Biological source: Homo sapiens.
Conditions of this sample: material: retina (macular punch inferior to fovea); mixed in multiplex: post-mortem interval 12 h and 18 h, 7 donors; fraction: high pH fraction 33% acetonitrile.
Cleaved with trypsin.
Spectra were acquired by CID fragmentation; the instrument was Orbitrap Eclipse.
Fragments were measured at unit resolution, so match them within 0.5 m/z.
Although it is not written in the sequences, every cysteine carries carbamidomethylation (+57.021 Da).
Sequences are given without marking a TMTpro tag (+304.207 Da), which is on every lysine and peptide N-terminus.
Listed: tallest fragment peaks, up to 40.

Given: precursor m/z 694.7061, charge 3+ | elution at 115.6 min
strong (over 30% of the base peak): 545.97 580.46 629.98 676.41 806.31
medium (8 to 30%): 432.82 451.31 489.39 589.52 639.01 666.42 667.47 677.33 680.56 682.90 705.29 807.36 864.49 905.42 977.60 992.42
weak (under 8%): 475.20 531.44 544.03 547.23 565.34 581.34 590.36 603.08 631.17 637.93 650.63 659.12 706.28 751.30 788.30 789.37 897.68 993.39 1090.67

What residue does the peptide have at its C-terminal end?
Arginine, symbol R.

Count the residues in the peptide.
Length: 16 residues.

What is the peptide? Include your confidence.
AFLDLLLSVTDDEGNR
ID confidence: very high, 99%
Also possible: n/a

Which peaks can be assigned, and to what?
432.82 [b5²⁺], 475.20 [y4], 489.39 [b6²⁺], 545.97 [b7²⁺], 580.46 [b8-H2O²⁺], 589.52 [b8²⁺], 629.98 [b9-H2O²⁺], 639.01 [b9²⁺], 666.42 [y12²⁺], 680.56 [b10-H2O²⁺], 705.29 [y6], 706.28 [y6 13C], 751.30 [b4], 788.30 [y7-H2O], 806.31 [y7], 807.36 [y7 13C], 864.49 [b5], 897.68 [b14²⁺], 905.42 [y8], 977.60 [b6], 992.42 [y9], 993.39 [y9 13C], 1090.67 [b7]

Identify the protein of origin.
Cytochrome P450 4V2 (CYP4V2, Q6ZWL3), residues 298 to 313.